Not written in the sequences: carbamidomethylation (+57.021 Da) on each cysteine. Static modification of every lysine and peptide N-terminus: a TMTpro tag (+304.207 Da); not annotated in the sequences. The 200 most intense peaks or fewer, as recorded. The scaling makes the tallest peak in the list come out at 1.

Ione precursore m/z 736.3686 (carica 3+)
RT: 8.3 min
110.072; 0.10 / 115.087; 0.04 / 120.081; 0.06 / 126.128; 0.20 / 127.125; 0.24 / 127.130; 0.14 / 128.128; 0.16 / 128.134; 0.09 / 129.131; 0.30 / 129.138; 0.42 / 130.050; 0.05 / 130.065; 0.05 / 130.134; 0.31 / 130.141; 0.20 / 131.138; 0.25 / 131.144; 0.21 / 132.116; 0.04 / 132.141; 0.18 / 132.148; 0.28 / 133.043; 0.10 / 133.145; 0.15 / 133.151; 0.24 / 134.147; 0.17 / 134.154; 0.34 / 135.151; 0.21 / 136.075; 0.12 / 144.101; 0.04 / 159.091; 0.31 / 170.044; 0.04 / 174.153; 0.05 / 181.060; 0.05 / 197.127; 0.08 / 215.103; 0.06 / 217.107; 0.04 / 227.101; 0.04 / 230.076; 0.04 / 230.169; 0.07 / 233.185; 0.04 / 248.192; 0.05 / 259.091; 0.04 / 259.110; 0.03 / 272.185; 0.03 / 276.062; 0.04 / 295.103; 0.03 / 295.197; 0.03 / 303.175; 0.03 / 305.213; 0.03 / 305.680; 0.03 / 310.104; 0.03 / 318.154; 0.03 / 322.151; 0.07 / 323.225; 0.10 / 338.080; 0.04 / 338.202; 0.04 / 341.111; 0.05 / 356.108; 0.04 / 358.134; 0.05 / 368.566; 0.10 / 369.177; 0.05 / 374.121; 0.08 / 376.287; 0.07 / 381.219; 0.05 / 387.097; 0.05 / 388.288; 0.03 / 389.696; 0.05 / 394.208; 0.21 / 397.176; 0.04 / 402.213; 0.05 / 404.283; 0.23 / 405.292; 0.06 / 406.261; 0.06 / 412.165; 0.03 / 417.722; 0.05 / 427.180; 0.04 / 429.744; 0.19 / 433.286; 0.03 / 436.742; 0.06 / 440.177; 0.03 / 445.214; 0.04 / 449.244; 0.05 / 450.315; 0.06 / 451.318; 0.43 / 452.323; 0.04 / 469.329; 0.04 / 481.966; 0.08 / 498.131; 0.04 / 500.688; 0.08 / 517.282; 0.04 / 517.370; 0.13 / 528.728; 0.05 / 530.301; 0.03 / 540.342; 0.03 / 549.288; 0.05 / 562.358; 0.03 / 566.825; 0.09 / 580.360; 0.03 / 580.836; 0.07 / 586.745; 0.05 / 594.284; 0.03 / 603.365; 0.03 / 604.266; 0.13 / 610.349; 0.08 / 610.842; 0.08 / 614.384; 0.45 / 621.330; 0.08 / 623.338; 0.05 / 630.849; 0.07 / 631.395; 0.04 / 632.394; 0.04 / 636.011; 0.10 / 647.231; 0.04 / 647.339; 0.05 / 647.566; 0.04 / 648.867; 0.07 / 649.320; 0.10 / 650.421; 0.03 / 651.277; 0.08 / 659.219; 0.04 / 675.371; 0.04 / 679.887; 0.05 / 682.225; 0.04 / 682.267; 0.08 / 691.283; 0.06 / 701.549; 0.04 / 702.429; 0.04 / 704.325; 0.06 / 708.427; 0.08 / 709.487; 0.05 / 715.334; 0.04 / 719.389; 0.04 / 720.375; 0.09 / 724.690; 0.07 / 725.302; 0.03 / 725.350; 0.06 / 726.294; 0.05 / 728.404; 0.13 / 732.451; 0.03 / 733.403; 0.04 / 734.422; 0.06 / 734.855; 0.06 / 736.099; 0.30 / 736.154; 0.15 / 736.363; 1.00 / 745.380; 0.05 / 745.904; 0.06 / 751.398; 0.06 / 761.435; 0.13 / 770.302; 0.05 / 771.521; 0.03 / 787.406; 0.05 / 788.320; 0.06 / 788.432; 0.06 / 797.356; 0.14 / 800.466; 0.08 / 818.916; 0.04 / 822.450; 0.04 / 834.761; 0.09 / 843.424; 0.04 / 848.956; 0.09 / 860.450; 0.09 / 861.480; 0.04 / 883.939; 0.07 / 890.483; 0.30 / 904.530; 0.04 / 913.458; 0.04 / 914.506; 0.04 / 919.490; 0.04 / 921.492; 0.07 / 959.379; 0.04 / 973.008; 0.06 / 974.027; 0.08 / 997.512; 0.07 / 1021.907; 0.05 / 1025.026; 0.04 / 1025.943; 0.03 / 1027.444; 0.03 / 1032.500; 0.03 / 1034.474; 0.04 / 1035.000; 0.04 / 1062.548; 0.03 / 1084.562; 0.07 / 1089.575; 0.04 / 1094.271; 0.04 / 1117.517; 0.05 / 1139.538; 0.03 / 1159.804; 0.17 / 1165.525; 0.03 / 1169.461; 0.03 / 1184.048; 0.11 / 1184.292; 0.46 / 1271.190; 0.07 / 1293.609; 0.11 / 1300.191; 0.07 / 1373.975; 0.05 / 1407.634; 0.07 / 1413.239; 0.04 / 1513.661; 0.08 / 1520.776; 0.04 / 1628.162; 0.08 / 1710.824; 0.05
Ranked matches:
1. VLN(+0.98)EECDQNWYK: 95%
Elemental formula: C85[13C]14H149N19[15N]4O31S
Precursor error: -1.0 ppm
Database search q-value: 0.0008
Protein: Growth factor receptor-bound protein 2 (GRB2, P62993)
Residues: 27-38
Protein's organism: Homo sapiens
Order not fixed by the main ion series: C6-D7
Ion assignments:
m/z 451.318: y(1)
m/z 614.384: y(2)
m/z 800.466: y(3)
m/z 914.506: y(4)
m/z 404.283: b(1)
m/z 517.370: b(2)
m/z 632.394: b(3)
m/z 761.435: b(4)
m/z 890.483: b(5)
m/z 1165.525: b(7)
m/z 1293.609: b(8)
m/z 1407.634: b(9)
m/z 449.244: y(4)-17^2
m/z 715.334: y(8)-17^2
m/z 1032.500: b(6)-18
m/z 376.287: a(1)
m/z 356.108: internal-N(+0.98)EE-18
m/z 358.134: internal-DQN
m/z 374.121: internal-N(+0.98)EE
m/z 133.043: immonium C(cam)
m/z 136.075: immonium Y
m/z 159.091: immonium W
m/z 305.213: tag ion
m/z 126.128: tag reporter
m/z 127.125: tag reporter
m/z 127.130: tag reporter
m/z 128.128: tag reporter
m/z 128.134: tag reporter
m/z 129.131: tag reporter
m/z 129.138: tag reporter
m/z 130.134: tag reporter
m/z 130.141: tag reporter
m/z 131.138: tag reporter
m/z 131.144: tag reporter
m/z 132.141: tag reporter
m/z 132.148: tag reporter
m/z 133.145: tag reporter
m/z 133.151: tag reporter
m/z 134.147: tag reporter
m/z 134.154: tag reporter
m/z 135.151: tag reporter
m/z 452.323: y(1)+i

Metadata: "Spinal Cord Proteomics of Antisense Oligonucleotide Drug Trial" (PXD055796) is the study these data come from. Taxonomy: Homo sapiens. Recorded for this sample: run type: fraction series; material: spinal cord tissue; extract: high-pH reversed-phase peptide fraction; fraction: 60. Proteins were subjected to digestion with trypsin. Mass spectrometer Orbitrap Astral, fragmentation HCD.